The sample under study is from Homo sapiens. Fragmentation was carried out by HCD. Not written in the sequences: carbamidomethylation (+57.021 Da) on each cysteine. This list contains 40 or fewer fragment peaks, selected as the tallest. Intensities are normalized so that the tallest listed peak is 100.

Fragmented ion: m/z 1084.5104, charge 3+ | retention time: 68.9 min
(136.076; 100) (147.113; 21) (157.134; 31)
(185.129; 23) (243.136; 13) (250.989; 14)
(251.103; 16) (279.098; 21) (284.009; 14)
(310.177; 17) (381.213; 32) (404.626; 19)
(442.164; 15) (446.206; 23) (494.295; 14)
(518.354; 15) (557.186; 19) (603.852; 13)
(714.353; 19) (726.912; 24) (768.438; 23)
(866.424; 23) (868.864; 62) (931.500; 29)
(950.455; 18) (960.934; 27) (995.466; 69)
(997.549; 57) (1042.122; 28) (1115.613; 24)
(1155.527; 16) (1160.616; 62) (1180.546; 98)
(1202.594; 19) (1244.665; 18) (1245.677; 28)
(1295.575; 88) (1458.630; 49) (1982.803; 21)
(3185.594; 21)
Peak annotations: y1 +K 147.113, y3 +SF 381.213, y4 +L 494.295, y7 +QDE 866.424, y8 +E 995.466, y10 +GQ 1180.546, y11 +D 1295.575, y12 +Y 1458.630, y14(2+) +YD 868.864, y16(2+) +AL 960.934, int. AL-CO 157.134, int. AL 185.129, int. EL 243.136, int. YD-CO 251.103, int. YD 279.098, int. YDYD 557.186, Imm-Y 136.076
Peptide candidates:
- (+42.01)-FEDDSKGVRVRALYDYDGQEQDELSFK - 90%
Modifications: acetylation on the N-terminus; Theoretical neutral mass: 3250.5055 Da; Explained intensity: 57%; Neutral mass: 3250.509 Da; Stretches of unproven order: F1-R11, A12-L13, Y14-D15, G18-Q19, Q21-E23, S25-F26